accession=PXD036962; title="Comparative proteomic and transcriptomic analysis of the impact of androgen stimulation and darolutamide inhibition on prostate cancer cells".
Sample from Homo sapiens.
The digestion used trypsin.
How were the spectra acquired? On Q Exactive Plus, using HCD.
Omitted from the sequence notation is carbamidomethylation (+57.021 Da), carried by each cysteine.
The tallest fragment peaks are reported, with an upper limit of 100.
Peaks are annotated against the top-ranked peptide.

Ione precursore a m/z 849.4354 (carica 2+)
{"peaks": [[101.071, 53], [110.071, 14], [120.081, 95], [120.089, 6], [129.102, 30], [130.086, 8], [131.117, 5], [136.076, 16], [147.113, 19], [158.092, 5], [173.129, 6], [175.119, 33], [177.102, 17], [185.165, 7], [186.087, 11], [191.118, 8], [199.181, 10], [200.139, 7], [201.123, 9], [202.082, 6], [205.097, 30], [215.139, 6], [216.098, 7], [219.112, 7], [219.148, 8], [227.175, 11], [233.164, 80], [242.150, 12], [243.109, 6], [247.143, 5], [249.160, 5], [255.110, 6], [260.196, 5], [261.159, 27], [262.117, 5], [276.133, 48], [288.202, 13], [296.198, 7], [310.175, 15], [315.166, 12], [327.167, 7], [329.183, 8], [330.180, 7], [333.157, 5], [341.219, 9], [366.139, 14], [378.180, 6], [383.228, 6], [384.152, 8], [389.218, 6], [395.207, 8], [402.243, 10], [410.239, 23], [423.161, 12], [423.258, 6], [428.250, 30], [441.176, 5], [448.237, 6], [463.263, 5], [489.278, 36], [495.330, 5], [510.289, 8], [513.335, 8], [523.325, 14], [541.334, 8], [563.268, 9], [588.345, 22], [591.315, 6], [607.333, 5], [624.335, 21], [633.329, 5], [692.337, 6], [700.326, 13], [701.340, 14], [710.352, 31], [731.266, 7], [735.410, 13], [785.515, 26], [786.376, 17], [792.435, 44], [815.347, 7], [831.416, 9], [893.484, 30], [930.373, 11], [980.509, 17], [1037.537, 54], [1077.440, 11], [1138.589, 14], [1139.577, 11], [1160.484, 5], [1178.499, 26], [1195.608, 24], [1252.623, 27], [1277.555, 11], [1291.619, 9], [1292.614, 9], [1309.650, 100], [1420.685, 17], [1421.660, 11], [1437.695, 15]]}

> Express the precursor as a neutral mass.
1696.856 Da, calculated as (m/z − 1.00728) × 2.

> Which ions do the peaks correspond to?
175.119: y1+ +R, 288.202: y2+ +L, 402.243: y3+ +N, 489.278: y4+ +S, 588.345: y5+ +V, 735.410: y6+ +F, 792.435: y7+ +G, 893.484: y8+ +T, 980.509: y9+ +S, 1037.537: y10+ +G, 1138.589: y11+ +T, 1195.608: y12+ +G, 1252.623: y13+ +G, 1309.650: y14+ +G, 1437.695: y15+ +Q, 261.159: b2+ +FL, 389.218: b3+ +Q, 158.092: y1-NH3+, 1292.614: y14-NH3+, 1420.685: y15-NH3+, 710.352: y15-H2O++, 233.164: a2+, 177.102: internal GF-CO, 186.087: internal QG, 202.082: internal SN, 205.097: internal GF, 216.098: internal GGT, 219.148: internal FV-CO, 242.150: internal LQ, 243.109: internal QGG, 247.143: internal FV, 315.166: internal SNL, 101.071: immonium Q, 120.081: immonium F

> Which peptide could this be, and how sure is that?
1) FLQGGGTGSTGFVSNLR [0.99]